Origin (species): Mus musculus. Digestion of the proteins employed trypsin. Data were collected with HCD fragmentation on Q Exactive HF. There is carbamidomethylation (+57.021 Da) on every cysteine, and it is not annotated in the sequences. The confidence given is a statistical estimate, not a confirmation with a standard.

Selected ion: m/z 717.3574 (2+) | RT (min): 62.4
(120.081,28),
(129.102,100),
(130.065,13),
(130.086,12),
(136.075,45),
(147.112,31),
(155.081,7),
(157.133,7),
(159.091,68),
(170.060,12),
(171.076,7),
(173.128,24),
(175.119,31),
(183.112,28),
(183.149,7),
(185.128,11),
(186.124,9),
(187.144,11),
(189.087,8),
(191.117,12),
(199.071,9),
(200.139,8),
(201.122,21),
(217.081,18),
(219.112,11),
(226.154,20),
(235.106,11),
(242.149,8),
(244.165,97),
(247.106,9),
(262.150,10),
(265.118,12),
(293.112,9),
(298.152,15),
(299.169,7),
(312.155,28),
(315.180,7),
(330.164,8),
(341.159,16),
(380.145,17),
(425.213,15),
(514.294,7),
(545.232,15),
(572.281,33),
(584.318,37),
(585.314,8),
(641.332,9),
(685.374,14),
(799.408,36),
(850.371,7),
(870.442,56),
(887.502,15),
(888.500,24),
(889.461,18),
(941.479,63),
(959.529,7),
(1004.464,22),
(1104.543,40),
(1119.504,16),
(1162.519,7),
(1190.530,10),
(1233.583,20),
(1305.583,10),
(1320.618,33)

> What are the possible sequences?
ISEYAANIFYSR
Chance of being right: 90%

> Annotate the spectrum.
* 175.119 = y1
* 262.150 = y2
* 425.213 = y3
* 572.281 = y4
* 799.408 = y6
* 870.442 = y7
* 941.479 = y8
* 1104.543 = y9
* 1233.583 = y10
* 1320.618 = y11
* 201.122 = b2
* 330.164 = b3
* 183.112 = b2-H2O
* 312.155 = b3-H2O
* 173.128 = a2
* 189.087 = SE-CO internal
* 199.071 = SE-H2O internal
* 217.081 = SE internal
* 235.106 = YA internal
* 265.118 = EY-CO internal
* 293.112 = EY internal
* 299.169 = ANI internal
* 380.145 = SEY internal
* 120.081 = imm F
* 136.075 = imm Y

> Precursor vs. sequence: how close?
Calculated m/z 717.3566 implies an error of +1.1 ppm.

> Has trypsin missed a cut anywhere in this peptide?
Zero.

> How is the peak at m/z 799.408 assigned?
The ion at m/z 799.408 is y6, corresponding to the last 6 residues (NIFYSR), charge 1+.